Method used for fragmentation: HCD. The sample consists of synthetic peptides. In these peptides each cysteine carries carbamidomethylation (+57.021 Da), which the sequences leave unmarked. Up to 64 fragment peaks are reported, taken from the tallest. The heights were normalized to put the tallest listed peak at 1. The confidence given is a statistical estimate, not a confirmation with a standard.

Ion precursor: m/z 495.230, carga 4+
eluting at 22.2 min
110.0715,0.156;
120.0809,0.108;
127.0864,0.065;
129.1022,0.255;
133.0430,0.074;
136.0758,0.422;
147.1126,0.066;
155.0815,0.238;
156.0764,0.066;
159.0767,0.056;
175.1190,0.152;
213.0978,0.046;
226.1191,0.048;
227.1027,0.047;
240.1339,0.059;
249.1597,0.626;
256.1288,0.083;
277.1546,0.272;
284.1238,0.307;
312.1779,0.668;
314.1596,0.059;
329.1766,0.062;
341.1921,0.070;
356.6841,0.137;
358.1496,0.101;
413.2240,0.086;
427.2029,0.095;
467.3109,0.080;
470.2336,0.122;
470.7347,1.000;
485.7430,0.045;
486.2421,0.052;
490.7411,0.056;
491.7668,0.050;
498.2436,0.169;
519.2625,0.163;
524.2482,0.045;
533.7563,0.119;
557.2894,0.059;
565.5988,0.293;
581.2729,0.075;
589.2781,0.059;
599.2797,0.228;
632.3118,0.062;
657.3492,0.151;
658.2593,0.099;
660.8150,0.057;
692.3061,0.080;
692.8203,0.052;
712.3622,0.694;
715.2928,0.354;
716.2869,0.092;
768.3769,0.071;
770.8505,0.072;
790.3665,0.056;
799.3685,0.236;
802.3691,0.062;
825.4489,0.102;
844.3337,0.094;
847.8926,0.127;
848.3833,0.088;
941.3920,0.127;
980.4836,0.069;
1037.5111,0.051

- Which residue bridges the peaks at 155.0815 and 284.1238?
  Gap 129.0423: glutamate (E), residue mass 129.0426.

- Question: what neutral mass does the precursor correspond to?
  Applying (m/z − 1.00728) × 4 yields 1976.891 Da.

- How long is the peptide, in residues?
  Residues: 19.

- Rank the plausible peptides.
  PGEPGAARFGPPEGCADHR
P(correct): 99%
Other candidates: none in contention

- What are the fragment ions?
  imm H (110.07), imm F (120.08), a2 (127.09), imm C(cam) (133.04), b2 (155.08), y1 (175.12), int. PGA (226.12), int. EP (227.10), a3 (256.13), b3 (284.12), y2 (312.18), y6++ (358.15), y3 (427.20), b10++ (470.73), y4 (498.24), b11++ (519.26), y16+++ (565.60), b13++ (632.31), b14++ (660.82), y6 (715.29), y14++ (770.85), y15-H2O++ (790.37), y15++ (799.37), y7 (844.33), y16++ (847.89), y8 (941.39), b11 (1037.51)

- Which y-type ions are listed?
  y1, y2, y3, y4, y6, y7, y8, y14, y15 and y16.